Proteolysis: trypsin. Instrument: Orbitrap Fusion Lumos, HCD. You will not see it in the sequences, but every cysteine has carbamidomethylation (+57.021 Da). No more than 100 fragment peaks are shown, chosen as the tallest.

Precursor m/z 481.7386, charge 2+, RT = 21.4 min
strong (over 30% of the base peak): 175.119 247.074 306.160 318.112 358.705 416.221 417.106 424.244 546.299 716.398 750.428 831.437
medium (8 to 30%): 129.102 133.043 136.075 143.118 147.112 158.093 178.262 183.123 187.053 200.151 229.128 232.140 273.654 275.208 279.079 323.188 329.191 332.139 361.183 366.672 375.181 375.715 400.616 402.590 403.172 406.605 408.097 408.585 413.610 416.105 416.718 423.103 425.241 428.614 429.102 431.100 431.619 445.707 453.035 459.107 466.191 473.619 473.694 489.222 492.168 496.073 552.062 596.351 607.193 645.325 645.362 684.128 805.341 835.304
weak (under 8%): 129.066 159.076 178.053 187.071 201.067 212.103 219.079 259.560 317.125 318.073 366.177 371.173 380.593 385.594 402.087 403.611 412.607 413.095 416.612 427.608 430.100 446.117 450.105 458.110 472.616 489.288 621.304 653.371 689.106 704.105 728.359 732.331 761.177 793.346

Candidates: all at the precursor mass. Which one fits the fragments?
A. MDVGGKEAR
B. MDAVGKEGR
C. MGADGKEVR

The answer is B, MDAVGKEGR. Compare the matched b and y ions: 7 for A, 14 for B and 3 for C.

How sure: 0.99
Peak identities: 175.119 y1, 232.140 y2, 361.183 y3, 546.299 y5, 273.654 y5++, 645.362 y6, 323.188 y6++, 716.398 y7, 358.705 y7++, 831.437 y8, 416.221 y8++, 247.074 b2, 318.112 b3, 366.177 b7++, 158.093 y1-NH3, 219.079 a2